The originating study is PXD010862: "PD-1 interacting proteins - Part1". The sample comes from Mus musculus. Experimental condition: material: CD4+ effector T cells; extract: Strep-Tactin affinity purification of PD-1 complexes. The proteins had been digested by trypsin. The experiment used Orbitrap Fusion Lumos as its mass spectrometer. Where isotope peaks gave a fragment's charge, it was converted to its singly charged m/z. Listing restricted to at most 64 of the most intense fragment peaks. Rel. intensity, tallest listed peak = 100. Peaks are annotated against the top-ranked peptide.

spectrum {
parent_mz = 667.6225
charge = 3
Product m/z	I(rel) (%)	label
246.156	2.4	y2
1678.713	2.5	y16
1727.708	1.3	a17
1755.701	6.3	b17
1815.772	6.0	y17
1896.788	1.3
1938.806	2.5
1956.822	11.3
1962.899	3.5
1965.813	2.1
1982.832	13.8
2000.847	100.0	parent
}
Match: NAHSATTWSGQYVGGAEAR with a calcium ion in place of two protons (+37.947 Da) (unlocalised) (prob. 40%); or anything else (prob. 60%)
Precursor neutral mass: 1999.846 Da